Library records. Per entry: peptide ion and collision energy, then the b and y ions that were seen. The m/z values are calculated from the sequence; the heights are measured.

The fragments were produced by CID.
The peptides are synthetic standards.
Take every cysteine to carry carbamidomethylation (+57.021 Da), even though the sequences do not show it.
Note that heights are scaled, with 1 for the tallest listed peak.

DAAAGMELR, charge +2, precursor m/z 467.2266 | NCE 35
605.308[1.00] <y(5)>,
676.345[0.63] <y(6)>,
258.108[0.47] <b(3)>,
329.146[0.45] <b(4)>,
747.382[0.29] <y(7)>,
187.071[0.27] <b(2)>,
374.195[0.26] <y(7)^2>,
409.713[0.24] <y(8)^2>,
417.246[0.21] <y(3)>,
548.286[0.17] <y(4)>,
386.167[0.14] <b(5)>,
175.119[0.10] <y(1)>,
517.208[0.10] <b(6)>,
288.203[0.10] <y(2)>,
646.250[0.06] <b(7)>,
759.334[0.05] <b(8)>,
303.157[0.02] <y(5)^2>

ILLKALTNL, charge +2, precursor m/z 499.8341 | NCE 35
772.493[1.00] <y(7)>,
227.175[0.41] <b(2)>,
652.476[0.33] <b(6)>,
347.193[0.20] <y(3)>,
753.523[0.18] <b(7)>,
867.566[0.17] <b(8)>,
659.409[0.17] <y(6)>,
434.287[0.11] <b(8)^2>,
246.145[0.08] <y(2)>,
340.259[0.08] <b(3)>,
885.577[0.07] <y(8)>,
531.314[0.06] <y(5)>,
539.392[0.05] <b(5)>,
460.277[0.05] <y(4)>,
330.208[0.04] <y(6)^2>,
443.292[0.03] <y(8)^2>,
386.750[0.01] <y(7)^2>,
270.199[0.01] <b(5)^2>,
132.102[0.01] <y(1)>

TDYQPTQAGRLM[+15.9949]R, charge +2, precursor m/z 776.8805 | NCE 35
668.843[1.00] <y(11)^2>,
523.282[0.02] <y(9)^2>,
1378.642[0.02] <b(12)>,
508.204[0.01] <b(4)>,
1118.522[0.01] <b(10)>,
587.311[0.01] <y(10)^2>,
380.145[0.01] <b(3)>,
719.398[0.01] <y(6)>,
1045.557[0.01] <y(9)>,
1231.607[0.01] <b(11)>,
726.357[0.01] <y(12)^2>,
706.304[0.01] <b(6)>,
648.361[0.01] <y(5)>,
435.238[0.01] <y(3)>,
689.825[0.01] <b(12)^2>,
905.400[0.01] <b(8)>,
616.307[0.01] <b(11)^2>,
559.765[0.01] <b(10)^2>,
605.257[0.01] <b(5)>,
834.363[0.01] <b(7)>,
474.756[0.01] <y(8)^2>,
591.340[0.01] <y(4)>,
322.154[0.01] <y(2)>,
424.232[0.01] <y(7)^2>,
847.457[0.01] <y(7)>,
962.421[0.01] <b(9)>,
948.504[0.01] <y(8)>,
1173.616[0.01] <y(10)>,
1336.679[0.01] <y(11)>,
217.082[0.01] <b(2)>

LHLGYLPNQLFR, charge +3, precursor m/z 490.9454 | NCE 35
387.716[1.00] <y(6)^2>,
697.403[0.55] <b(6)>,
518.782[0.15] <b(9)^2>,
435.271[0.14] <y(3)>,
584.319[0.13] <b(5)>,
774.426[0.12] <y(6)>,
349.205[0.12] <b(6)^2>,
575.324[0.11] <b(10)^2>,
444.259[0.10] <y(7)^2>,
322.187[0.10] <y(2)>,
563.330[0.08] <y(4)>,
454.753[0.06] <b(8)^2>,
677.373[0.05] <y(5)>,
397.732[0.04] <b(7)^2>,
648.859[0.03] <b(11)^2>,
251.150[0.02] <b(2)>,
610.843[0.02] <y(10)^2>,
175.119[0.01] <y(1)>,
282.169[0.01] <y(4)^2>,
364.234[0.01] <b(3)>,
908.499[0.01] <b(8)>,
679.372[0.01] <y(11)^2>,
554.301[0.01] <y(9)^2>,
1036.557[0.01] <b(9)>,
421.256[0.01] <b(4)>,
292.663[0.01] <b(5)^2>,
794.456[0.01] <b(7)>,
525.790[0.01] <y(8)^2>,
218.139[0.01] <y(3)^2>,
887.510[0.01] <y(7)>,
211.132[0.01] <b(4)^2>,
1050.573[0.01] <y(8)>,
161.597[0.01] <y(2)^2>